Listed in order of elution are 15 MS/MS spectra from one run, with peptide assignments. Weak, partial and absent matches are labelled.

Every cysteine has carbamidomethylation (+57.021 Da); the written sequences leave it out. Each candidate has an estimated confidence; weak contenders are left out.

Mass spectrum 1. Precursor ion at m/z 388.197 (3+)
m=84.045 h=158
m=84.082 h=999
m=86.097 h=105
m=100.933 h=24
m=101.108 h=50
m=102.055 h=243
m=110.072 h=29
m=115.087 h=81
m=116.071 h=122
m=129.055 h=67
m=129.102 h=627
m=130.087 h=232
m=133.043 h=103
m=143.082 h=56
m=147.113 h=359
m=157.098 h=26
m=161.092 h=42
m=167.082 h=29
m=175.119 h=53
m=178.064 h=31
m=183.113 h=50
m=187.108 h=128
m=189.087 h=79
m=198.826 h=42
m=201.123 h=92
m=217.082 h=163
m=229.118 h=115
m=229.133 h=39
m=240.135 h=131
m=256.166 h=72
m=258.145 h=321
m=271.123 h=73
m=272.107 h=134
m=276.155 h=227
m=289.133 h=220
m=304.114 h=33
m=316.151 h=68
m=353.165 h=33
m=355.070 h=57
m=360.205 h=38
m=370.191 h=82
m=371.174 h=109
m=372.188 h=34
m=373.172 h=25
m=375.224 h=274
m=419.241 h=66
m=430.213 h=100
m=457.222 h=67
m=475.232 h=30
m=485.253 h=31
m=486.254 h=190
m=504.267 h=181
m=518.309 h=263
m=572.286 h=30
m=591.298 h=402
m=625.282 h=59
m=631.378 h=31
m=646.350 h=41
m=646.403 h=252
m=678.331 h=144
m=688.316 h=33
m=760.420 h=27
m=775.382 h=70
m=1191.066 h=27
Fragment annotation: {"147.113": "y1+", "276.155": "y2+", "375.224": "y3+", "504.267": "y4+", "591.298": "y5+", "678.331": "y6+", "775.382": "y7+", "289.133": "b2+", "485.253": "b4+", "572.286": "b5+", "129.102": "y1-H2O+", "130.087": "y1-NH3+", "258.145": "y2-H2O+", "486.254": "y4-H2O+", "271.123": "b2-H2O+", "272.107": "b2-NH3+", "370.191": "b3-H2O+", "371.174": "b3-NH3+", "133.043": "a1+", "360.205": "a3+", "304.114": "internal-SSE", "316.151": "internal-SEV", "84.045": "immonium E-H2O", "84.082": "immonium K-NH3", "101.108": "immonium K", "102.055": "immonium E"}
Best match: CKVPSSEVEK (confidence 99%)
Mods: only the fixed ones
Theoretical neutral mass: 1161.5700 Da
Bond coverage: 8 of 9
From protein: Dolichyl-diphosphooligosaccharide--protein glycosyltransferase subunit 2 (G4LWX4)

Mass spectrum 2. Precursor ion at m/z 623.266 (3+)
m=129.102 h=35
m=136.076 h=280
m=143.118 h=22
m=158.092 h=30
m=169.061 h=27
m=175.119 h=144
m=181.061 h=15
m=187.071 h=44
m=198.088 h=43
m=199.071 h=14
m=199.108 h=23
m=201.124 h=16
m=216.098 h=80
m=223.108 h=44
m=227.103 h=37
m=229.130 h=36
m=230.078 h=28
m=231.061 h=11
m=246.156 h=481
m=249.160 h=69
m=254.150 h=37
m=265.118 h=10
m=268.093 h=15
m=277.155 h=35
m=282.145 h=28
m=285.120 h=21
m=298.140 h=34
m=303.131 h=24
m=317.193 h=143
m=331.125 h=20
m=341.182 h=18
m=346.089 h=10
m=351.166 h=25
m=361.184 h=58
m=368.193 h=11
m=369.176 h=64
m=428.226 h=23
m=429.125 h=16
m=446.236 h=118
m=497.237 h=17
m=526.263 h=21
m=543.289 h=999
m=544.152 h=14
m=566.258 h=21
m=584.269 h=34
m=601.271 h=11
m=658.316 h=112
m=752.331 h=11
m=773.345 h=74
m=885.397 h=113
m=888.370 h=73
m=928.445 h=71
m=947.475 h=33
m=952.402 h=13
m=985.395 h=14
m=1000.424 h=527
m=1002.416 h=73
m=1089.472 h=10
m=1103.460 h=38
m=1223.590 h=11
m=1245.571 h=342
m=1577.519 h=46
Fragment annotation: {"175.119": "y1+", "246.156": "y2+", "317.193": "y3+", "446.236": "y4+", "543.289": "y5+", "658.316": "y6+", "773.345": "y7+", "888.370": "y8+", "1002.416": "y9+", "1103.460": "y10+", "187.071": "b2+", "158.092": "y1-NH3+", "229.130": "y2-NH3+", "428.226": "y4-H2O+", "526.263": "y5-NH3+", "985.395": "y9-NH3+", "169.061": "b2-H2O+", "282.145": "b3-H2O+", "369.176": "b4-H2O+", "497.237": "b5-H2O+", "584.269": "b6-H2O+", "198.088": "internal-SQ-H2O", "199.108": "internal-PE-CO", "201.124": "internal-LS", "216.098": "internal-SQ", "227.103": "internal-PE", "230.078": "internal-ND", "231.061": "internal-DD", "265.118": "internal-YT", "285.120": "internal-SQS-H2O", "298.140": "internal-PEA", "303.131": "internal-SQS", "331.125": "internal-TND", "346.089": "internal-DDD", "136.076": "immonium Y"}
Best match: EGLSQSYTNDDDPEAAR (confidence 90%)
Mods: none
Theoretical neutral mass: 1866.7868 Da
Bond coverage: 11 of 16
From protein: Stress-induced-phosphoprotein 1 (G4VPU9)

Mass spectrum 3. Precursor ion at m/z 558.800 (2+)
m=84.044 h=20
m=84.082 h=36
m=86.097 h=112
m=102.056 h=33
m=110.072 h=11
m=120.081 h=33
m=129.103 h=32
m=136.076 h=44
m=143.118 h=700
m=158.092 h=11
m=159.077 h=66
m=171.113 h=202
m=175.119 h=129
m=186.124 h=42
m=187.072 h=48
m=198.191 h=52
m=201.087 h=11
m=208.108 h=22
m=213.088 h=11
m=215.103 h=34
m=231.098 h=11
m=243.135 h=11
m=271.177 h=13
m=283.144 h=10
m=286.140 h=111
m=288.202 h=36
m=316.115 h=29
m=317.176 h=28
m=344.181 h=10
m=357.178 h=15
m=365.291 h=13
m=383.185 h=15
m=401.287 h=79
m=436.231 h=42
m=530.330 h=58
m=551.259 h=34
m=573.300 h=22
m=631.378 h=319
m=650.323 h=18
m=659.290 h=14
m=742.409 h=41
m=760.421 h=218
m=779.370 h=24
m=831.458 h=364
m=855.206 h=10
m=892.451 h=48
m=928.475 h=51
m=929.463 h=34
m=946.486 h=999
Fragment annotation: {"175.119": "y1+", "288.202": "y2+", "401.287": "y3+", "530.330": "y4+", "631.378": "y5+", "760.421": "y6+", "831.458": "y7+", "946.486": "y8+", "171.113": "b2+", "286.140": "b3+", "357.178": "b4+", "158.092": "y1-NH3+", "271.177": "y2-NH3+", "742.409": "y6-H2O+", "928.475": "y8-H2O+", "929.463": "y8-NH3+", "143.118": "a2+", "159.077": "internal-DA-CO", "187.072": "internal-DA", "201.087": "internal-AE", "213.088": "internal-ET-H2O", "215.103": "internal-VD", "231.098": "internal-ET", "243.135": "internal-EL", "316.115": "internal-DAE", "344.181": "internal-TEL", "84.044": "immonium E-H2O", "86.097": "immonium L/I", "102.056": "immonium E"}
Best match: AVDAETELLR (confidence 99%)
Mods: none
Theoretical neutral mass: 1115.5823 Da
Bond coverage: 8 of 9

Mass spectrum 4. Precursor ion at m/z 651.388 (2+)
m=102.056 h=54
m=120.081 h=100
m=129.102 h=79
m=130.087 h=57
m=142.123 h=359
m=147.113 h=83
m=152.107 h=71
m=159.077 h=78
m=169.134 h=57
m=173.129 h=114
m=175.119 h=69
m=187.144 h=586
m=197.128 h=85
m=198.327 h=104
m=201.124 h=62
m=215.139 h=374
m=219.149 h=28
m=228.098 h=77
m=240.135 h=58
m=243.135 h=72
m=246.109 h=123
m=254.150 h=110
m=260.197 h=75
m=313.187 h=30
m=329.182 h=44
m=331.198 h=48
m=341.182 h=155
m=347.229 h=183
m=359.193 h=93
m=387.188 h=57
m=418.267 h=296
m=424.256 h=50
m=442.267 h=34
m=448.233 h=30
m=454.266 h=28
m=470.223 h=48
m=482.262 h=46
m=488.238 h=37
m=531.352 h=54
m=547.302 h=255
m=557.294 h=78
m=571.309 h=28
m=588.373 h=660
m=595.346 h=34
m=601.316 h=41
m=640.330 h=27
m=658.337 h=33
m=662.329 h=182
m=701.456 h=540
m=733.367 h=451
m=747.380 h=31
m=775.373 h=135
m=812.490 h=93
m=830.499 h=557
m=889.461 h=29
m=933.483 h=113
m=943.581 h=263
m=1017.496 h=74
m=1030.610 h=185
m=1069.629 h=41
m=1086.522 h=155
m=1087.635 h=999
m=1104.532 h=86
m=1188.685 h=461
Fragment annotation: {"147.113": "y1+", "260.197": "y2+", "347.229": "y3+", "418.267": "y4+", "531.352": "y5+", "588.373": "y6+", "701.456": "y7+", "830.499": "y8+", "943.581": "y9+", "1030.610": "y10+", "1087.635": "y11+", "1188.685": "y12+", "215.139": "b2+", "359.193": "b4+", "601.316": "b6+", "129.102": "y1-H2O+", "130.087": "y1-NH3+", "812.490": "y8-H2O+", "1069.629": "y11-H2O+", "197.128": "b2-H2O+", "254.150": "b3-H2O+", "341.182": "b4-H2O+", "454.266": "b5-H2O+", "187.144": "a2+", "331.198": "a4+", "159.077": "internal-TG", "173.129": "internal-SL-CO", "201.124": "internal-SL", "228.098": "internal-TGS-H2O", "243.135": "internal-LE", "246.109": "internal-TGS", "329.182": "internal-GIAS", "387.188": "internal-GSLE", "102.056": "immonium E"}
Best match: ITGSLELGIASLK (confidence 99%)
Mods: none
Theoretical neutral mass: 1300.7602 Da
Bond coverage: 12 of 12
From protein: Putative titin (G4V6G9)
Probable second peptide in the scan: VFNREELESIADVCIR [z=3] - y1+ 175.119, y3+ 448.233, y4+ 547.302, y5+ 662.329, y6+ 733.367, b6+ 775.373, y8+ 933.483, b8+ 1017.496, b9+ 1104.532

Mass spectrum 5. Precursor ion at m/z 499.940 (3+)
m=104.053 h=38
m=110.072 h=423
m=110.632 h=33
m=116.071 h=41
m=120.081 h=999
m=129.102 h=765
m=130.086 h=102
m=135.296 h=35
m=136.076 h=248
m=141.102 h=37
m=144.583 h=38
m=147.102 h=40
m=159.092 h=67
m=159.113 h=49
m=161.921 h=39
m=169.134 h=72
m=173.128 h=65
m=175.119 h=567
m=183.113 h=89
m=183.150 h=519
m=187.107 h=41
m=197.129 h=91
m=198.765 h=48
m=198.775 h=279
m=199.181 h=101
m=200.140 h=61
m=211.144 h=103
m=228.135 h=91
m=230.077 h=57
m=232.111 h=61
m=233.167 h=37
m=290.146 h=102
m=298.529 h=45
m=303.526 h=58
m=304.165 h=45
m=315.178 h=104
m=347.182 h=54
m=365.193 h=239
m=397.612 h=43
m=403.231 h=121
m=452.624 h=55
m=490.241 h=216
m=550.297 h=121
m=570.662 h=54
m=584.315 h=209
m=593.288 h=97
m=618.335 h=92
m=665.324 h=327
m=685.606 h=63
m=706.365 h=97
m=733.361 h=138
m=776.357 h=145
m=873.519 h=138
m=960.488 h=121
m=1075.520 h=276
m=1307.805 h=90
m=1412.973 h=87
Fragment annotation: {"175.119": "y1+", "304.165": "y2+", "490.241": "y3+", "618.335": "y4+", "733.361": "y5+", "960.488": "y7+", "1075.520": "y8+", "197.129": "b2+", "169.134": "a2+", "159.092": "immonium W"}
Best match: VPILDNLDKWER (confidence 99%)
Mods: none
Theoretical neutral mass: 1496.7987 Da
Bond coverage: 8 of 11

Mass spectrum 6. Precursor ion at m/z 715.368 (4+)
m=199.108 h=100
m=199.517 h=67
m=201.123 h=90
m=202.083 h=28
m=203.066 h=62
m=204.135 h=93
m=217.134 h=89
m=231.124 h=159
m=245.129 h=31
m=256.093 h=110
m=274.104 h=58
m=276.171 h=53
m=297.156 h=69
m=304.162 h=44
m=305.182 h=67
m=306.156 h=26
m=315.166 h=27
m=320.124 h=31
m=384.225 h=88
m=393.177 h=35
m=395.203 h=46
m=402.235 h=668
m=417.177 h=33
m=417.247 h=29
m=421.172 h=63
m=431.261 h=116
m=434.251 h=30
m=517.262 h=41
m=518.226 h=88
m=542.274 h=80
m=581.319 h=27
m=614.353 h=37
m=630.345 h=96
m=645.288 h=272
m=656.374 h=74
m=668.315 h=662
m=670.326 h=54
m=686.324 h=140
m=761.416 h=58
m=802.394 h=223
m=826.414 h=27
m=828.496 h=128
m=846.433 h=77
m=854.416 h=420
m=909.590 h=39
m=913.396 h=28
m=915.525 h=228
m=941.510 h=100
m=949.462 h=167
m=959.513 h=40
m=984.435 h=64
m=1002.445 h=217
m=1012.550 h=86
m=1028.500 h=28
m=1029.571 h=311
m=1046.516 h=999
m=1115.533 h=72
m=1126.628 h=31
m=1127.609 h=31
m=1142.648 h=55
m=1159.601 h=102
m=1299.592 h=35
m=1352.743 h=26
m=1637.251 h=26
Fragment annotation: {"204.135": "y2+", "305.182": "y3+", "402.235": "y4+", "517.262": "y5+", "630.345": "y6+", "802.394": "y8+", "949.462": "y9+", "1046.516": "y10+", "1159.601": "y11+", "203.066": "b2+", "274.104": "b3+", "421.172": "b4+", "686.324": "b6+", "854.416": "b8+", "384.225": "y4-H2O+", "1028.500": "y10-H2O+", "256.093": "b3-H2O+", "668.315": "b6-H2O+", "393.177": "a4+", "199.108": "internal-PT", "201.123": "internal-LS", "217.134": "internal-PF-CO", "245.129": "internal-PF", "276.171": "internal-FK", "306.156": "internal-HPA", "320.124": "internal-FGD", "417.177": "internal-PFGD", "434.251": "internal-KHPA", "518.226": "internal-PTFGD", "645.288": "internal-PFGDLD"}
Best match: DSAFKHPAPTFGDLSKLPFGDLDPTGK (confidence 99%)
Mods: none
Theoretical neutral mass: 2857.4287 Da
Bond coverage: 14 of 26

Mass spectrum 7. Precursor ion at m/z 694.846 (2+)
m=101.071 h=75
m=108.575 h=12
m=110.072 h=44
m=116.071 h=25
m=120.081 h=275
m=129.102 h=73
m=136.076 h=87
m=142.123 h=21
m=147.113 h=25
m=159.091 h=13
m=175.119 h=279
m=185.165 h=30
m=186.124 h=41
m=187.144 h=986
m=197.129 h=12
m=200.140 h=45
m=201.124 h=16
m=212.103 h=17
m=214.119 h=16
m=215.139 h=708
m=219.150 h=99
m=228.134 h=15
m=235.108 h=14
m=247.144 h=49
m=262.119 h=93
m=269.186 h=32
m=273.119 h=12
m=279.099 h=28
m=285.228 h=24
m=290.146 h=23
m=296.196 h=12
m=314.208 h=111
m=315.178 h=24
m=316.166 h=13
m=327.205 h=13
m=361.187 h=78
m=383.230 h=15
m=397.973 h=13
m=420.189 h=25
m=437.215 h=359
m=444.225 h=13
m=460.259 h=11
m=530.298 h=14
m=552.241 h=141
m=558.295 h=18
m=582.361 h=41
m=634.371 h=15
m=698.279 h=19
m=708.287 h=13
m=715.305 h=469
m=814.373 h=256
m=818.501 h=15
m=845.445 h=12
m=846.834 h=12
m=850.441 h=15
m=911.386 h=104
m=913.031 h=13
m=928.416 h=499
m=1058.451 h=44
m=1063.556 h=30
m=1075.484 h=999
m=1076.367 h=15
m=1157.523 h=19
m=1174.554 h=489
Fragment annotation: {"175.119": "y1+", "290.146": "y2+", "437.215": "y3+", "552.241": "y4+", "715.305": "y5+", "814.373": "y6+", "928.416": "y7+", "1075.484": "y8+", "1174.554": "y9+", "215.139": "b2+", "314.208": "b3+", "273.119": "y2-NH3+", "420.189": "y3-NH3+", "698.279": "y5-NH3+", "911.386": "y7-NH3+", "1058.451": "y8-NH3+", "1157.523": "y9-NH3+", "197.129": "b2-H2O+", "296.196": "b3-H2O+", "558.295": "b5-NH3+", "187.144": "a2+", "186.124": "internal-NV-CO", "214.119": "internal-NV", "219.150": "internal-VF-CO", "247.144": "internal-VF", "262.119": "internal-FN", "279.099": "internal-YD", "361.187": "internal-VFN", "460.259": "internal-VFNV", "120.081": "immonium F", "136.076": "immonium Y"}
Best match: TLVFNVYDFDR (confidence 99%)
Mods: none
Theoretical neutral mass: 1387.6772 Da
Bond coverage: 9 of 10

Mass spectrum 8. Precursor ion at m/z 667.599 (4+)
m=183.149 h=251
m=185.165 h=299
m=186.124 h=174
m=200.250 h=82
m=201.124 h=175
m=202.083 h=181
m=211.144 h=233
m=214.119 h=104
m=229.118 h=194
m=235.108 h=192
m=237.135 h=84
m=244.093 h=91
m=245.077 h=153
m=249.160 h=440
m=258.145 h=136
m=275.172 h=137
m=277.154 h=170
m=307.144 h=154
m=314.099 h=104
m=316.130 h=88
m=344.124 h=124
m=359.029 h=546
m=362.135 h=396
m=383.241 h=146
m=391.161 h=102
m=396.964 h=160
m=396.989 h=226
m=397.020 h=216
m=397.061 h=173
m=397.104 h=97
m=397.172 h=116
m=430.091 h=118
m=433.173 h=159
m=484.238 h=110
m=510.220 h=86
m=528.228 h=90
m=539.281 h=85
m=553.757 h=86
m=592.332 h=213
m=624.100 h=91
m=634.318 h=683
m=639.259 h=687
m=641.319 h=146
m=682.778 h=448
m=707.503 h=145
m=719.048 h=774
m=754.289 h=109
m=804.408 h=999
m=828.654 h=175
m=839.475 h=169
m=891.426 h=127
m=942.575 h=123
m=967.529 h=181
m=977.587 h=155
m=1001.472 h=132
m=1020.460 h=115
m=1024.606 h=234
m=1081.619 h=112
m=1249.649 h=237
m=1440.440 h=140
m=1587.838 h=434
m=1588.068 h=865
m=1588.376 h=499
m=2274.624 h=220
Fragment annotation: {"383.241": "y3+", "839.475": "y7+", "967.529": "y8+", "229.118": "b2+", "641.319": "b6-H2O+", "201.124": "a2+"}
Best match: LDESLTPINVDFNELQNQTLHVK (confidence 60%) or anything else (confidence 40%)

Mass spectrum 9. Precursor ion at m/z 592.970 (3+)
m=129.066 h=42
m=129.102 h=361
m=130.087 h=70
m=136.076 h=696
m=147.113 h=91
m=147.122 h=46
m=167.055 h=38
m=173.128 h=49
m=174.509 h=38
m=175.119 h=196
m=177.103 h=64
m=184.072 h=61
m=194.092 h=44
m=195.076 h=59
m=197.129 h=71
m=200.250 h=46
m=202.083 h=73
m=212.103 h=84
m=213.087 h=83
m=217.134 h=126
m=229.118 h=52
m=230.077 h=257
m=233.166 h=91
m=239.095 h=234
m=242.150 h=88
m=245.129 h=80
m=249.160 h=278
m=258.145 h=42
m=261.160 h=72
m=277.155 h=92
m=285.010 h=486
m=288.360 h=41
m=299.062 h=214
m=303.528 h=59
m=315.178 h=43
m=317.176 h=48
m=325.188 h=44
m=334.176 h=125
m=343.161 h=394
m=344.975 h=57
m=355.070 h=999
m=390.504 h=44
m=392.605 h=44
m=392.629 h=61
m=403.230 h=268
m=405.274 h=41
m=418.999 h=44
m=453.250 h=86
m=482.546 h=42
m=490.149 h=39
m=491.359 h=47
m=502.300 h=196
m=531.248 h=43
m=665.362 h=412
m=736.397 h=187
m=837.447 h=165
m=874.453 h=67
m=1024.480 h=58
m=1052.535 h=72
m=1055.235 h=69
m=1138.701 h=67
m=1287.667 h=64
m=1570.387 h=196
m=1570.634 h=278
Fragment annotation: {"175.119": "y1+", "403.230": "y3+", "502.300": "y4+", "665.362": "y5+", "736.397": "y6+", "837.447": "y7+", "1052.535": "y9+", "277.155": "b2+", "334.176": "b3+", "1024.480": "b9-NH3+", "249.160": "a2+", "136.076": "immonium Y"}
Best match: IYGFPFSQTAYVVER (confidence 99%)
Mods: none
Theoretical neutral mass: 1775.8883 Da
Bond coverage: 9 of 14
From protein: Dynein light intermediate chain (A0A3Q0KLQ5)

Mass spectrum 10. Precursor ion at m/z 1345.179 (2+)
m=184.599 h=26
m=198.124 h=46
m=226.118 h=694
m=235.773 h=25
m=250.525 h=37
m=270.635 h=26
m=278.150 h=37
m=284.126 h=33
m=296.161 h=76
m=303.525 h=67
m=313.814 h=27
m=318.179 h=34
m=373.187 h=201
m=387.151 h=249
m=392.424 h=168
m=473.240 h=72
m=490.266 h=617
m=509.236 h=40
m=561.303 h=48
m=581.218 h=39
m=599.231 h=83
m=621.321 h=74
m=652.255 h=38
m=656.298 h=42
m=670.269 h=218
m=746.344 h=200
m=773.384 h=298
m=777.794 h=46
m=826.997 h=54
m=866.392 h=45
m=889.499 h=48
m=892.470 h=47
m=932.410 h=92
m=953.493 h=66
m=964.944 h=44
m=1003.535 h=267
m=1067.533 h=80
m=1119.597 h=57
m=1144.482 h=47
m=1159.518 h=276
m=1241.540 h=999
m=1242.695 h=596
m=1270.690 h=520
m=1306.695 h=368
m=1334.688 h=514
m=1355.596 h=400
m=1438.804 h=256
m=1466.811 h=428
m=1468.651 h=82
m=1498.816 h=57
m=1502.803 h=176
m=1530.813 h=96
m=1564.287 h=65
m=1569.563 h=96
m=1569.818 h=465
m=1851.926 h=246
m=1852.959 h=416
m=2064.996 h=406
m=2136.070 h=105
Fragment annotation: {"490.266": "y4+", "561.303": "y5+", "773.384": "y7+", "1159.518": "y11+", "953.493": "b7+", "1067.533": "b8+", "1334.688": "b11+", "1530.813": "b13+", "473.240": "y4-NH3+", "1003.535": "b8-CH4SO+", "1270.690": "b11-CH4SO+", "1466.811": "b13-CH4SO+", "892.470": "b16-H2O++", "1852.959": "b17-CH4SO+", "2136.070": "b20-CH4SO+", "1306.695": "a11+"}
Best match: YM[+15.9949]RPLLYNPGIPVPSSDPDAPQFV (confidence 90%)
Mods: oxidation on M2
Theoretical neutral mass: 2688.3258 Da
Bond coverage: 7 of 23
From protein: Transmembrane protein (A0A3Q0KRF7)
Probable second peptide in the scan: DVDPPTPLDSALLNPPDADYSYSAR [z=2] - y6+ 746.344, y8+ 932.410, y10+ 1144.482, y11+ 1241.540, y19+ 2064.996

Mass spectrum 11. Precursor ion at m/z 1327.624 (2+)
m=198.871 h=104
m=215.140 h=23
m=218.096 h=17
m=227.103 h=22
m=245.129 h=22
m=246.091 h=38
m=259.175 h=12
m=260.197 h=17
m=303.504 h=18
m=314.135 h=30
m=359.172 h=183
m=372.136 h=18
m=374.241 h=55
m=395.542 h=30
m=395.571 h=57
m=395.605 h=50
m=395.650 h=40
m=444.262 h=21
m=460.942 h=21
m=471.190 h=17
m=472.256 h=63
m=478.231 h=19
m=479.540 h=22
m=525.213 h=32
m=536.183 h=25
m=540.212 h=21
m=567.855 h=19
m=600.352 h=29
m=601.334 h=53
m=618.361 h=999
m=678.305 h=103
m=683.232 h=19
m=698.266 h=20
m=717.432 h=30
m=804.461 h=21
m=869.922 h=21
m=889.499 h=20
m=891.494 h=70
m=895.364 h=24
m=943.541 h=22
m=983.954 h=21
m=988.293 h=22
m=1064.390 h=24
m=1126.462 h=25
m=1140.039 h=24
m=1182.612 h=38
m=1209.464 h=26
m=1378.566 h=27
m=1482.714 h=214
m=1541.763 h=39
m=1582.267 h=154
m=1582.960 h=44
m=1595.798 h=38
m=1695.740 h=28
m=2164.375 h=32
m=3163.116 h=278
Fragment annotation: {"260.197": "y2+", "374.241": "y3+", "618.361": "y5+", "717.432": "y6+", "804.461": "y7+", "891.494": "y8+", "1182.612": "y11+", "1482.714": "y14+", "1595.798": "y15+", "246.091": "b2+", "601.334": "y5-NH3+", "372.136": "b4-H2O+", "536.183": "b5-NH3+", "698.266": "b6-H2O+", "218.096": "a2+", "215.140": "internal-TL", "245.129": "internal-PF", "359.172": "internal-PFN", "471.190": "internal-SGYY", "472.256": "internal-PFNL"}
Best match: NMSGYYTLEIGNESGFSSVPFNLK (confidence 90%)
Mods: none
Theoretical neutral mass: 2653.2370 Da
Bond coverage: 10 of 23

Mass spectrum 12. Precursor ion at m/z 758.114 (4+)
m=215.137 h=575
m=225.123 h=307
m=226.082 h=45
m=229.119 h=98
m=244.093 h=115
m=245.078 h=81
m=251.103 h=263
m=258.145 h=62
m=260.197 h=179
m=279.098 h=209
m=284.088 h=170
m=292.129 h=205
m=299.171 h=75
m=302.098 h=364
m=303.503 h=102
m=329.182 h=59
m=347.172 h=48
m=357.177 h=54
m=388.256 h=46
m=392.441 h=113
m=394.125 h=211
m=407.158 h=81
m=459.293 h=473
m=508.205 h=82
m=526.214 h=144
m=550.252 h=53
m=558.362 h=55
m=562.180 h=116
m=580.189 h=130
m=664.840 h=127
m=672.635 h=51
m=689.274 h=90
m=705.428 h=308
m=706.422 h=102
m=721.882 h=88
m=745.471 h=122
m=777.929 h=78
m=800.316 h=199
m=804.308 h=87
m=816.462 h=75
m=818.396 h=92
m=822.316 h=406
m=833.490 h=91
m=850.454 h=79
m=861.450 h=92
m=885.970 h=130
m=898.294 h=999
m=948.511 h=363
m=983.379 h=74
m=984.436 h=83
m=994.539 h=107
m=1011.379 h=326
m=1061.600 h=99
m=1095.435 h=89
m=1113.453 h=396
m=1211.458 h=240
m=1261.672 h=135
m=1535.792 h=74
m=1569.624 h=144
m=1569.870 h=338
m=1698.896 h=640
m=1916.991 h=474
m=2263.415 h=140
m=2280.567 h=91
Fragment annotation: {"745.471": "y6+", "664.840": "y11++", "777.929": "y13++", "1698.896": "y15+", "1916.991": "y17+", "822.316": "b7+", "1113.453": "b9+", "994.539": "y8-NH3+", "225.123": "b2-H2O+", "526.214": "b5-H2O+", "689.274": "b6-H2O+", "804.308": "b7-H2O+", "1095.435": "b9-H2O+", "215.137": "a2+", "258.145": "internal-GSL", "284.088": "internal-GED-H2O", "302.098": "internal-GED", "329.182": "internal-AGSL", "347.172": "internal-QFA", "394.125": "internal-DYD", "407.158": "internal-DYQ"}
Best match: ELGEDYDYQFAGSLLGEMHEISTLRR (confidence 60%) or anything else (confidence 40%)

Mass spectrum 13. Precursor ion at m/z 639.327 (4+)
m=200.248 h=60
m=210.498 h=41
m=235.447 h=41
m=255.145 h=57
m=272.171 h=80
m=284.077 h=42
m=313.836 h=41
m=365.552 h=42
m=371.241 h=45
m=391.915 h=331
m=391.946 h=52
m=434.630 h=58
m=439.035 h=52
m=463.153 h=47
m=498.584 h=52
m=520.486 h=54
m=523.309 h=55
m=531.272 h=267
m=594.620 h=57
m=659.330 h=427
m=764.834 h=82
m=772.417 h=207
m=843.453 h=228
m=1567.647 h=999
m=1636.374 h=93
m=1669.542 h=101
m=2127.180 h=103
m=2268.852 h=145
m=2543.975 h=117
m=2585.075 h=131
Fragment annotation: {"272.171": "y2+", "371.241": "y3+", "531.272": "y4+", "659.330": "y5+", "772.417": "y6+", "843.453": "y7+", "255.145": "y2-NH3+"}
Best match: LTWSHKLAEMAQEWALQCVPR (confidence 90%)
Mods: only the fixed ones
Theoretical neutral mass: 2553.2621 Da
Bond coverage: 6 of 20
From protein: DIF_9 (Q1WMM8)

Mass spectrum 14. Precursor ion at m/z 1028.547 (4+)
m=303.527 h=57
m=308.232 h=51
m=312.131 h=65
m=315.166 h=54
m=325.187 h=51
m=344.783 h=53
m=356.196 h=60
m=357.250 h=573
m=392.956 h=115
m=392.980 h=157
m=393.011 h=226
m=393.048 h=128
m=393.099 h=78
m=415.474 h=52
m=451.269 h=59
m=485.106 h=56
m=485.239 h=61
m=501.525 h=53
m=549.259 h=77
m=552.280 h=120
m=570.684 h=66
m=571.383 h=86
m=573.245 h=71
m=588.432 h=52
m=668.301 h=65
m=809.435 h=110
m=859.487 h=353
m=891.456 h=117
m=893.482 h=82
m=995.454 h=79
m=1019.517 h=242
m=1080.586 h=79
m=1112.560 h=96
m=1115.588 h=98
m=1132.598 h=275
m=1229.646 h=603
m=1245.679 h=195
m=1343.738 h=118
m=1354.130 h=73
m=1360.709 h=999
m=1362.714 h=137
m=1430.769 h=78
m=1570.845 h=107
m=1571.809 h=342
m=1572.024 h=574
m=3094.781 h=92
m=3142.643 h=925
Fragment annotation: {"357.250": "y3+", "571.383": "y5+", "859.487": "y8+", "1229.646": "y11+", "552.280": "b5+", "891.456": "b8+", "1019.517": "b9+", "1132.598": "b10+", "1245.679": "b11+", "1360.709": "b12+", "1570.845": "b14+", "315.166": "internal-INS", "325.187": "internal-PIN"}
Best match: [-17.0265]-QKPNTPLEQIIDPINSQSINLINQSINQQSNSTILPK (confidence 90%)
Mods: cyclisation to pyroglutamate on the N-terminus
Theoretical neutral mass: 4110.1597 Da
Bond coverage: 11 of 36
From protein: Large ribosomal subunit protein eL6 (A0A5K4FBP0)

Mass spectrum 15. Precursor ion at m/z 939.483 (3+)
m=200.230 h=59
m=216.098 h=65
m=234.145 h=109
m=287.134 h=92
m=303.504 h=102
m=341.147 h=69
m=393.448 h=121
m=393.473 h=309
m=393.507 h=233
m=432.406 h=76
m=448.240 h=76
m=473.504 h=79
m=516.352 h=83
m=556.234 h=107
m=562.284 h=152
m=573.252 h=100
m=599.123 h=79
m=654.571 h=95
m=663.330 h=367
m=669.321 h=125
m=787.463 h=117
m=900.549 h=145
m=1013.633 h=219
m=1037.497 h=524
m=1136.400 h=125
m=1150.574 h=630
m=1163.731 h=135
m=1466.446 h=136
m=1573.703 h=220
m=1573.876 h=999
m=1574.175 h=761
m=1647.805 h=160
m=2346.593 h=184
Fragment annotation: {"234.145": "y2+", "448.240": "y4+", "562.284": "y5+", "663.330": "y6+", "1037.497": "y9+", "1150.574": "y10+", "341.147": "b3+", "556.234": "b5+", "669.321": "b6+", "1647.805": "y15-NH3+", "287.134": "internal-ANT"}
Best match: NPENTIGLLSLANTEVLCTLTNDVSK (confidence 90%)
Mods: only the fixed ones
Theoretical neutral mass: 2815.4273 Da
Bond coverage: 9 of 25
From protein: 26S proteasome non-ATPase regulatory subunit 4 (O17453)

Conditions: Species sampled: Schistosoma mansoni. Sample details: material: esophageal fragment; time: adult, 45 days after mouse infection. Proteolysis: trypsin.